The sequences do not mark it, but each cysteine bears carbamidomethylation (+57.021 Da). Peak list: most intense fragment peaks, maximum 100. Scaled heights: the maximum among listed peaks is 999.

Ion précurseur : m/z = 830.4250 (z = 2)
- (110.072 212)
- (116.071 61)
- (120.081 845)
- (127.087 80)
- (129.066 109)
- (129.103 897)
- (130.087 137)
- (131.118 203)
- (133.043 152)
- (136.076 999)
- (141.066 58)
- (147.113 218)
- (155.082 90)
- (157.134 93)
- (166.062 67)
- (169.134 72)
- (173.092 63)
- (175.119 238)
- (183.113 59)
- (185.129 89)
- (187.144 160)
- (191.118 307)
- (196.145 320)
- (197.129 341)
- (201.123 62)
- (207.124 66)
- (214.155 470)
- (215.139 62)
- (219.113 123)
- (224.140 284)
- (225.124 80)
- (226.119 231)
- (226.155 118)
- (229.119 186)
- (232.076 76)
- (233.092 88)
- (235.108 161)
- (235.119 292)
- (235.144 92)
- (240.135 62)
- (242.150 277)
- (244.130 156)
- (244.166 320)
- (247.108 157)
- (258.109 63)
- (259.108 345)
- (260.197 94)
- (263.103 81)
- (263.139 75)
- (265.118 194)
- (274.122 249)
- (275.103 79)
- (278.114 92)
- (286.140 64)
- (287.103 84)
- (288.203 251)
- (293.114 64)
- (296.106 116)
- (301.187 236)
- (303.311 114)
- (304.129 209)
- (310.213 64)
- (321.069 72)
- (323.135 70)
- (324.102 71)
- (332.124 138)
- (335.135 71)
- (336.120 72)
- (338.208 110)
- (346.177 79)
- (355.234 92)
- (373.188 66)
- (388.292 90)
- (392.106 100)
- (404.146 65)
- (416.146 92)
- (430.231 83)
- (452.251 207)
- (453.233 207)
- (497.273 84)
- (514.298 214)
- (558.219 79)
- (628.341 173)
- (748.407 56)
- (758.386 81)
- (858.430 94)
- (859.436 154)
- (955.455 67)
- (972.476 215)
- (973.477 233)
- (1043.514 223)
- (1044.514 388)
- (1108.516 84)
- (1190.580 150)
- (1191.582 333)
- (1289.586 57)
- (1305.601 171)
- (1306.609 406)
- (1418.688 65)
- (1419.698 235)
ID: QLIDFANTENPELR 99%
Formula: C72H114N20O25
Monoisotopic mass: 1658.8264 Da
Precursor mass error: +5.4 ppm
Explained intensity: 28%
Bonds covered: 10 of 13
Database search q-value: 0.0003
Taxon: Mus musculus
Observed mass: 1658.835 Da
Residues whose order the peaks leave open: Q1-L2, T8-E9, P11-E12
Fragment assignments:
ion	m/z
immonium F	120.081
a2	214.155
b2-H2O	224.140
b2	242.150
y2	288.203
y1	175.119
y8 isotope	973.477
y9	1043.514
y8	972.476
y4	514.298
b4-NH3	453.233
b4-H2O	452.251
y5	628.341
y11	1305.601
y10	1190.580
b3-NH3	338.208
y7	858.430
b3	355.234
y4-NH3	497.273
b2-NH3	225.124
y8-NH3	955.455
y12	1418.688

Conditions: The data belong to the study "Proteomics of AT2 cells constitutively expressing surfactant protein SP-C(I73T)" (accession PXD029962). Sample: Mus musculus. Digestion enzyme: trypsin. MS2 spectra: HCD, acquired on Q Exactive HF.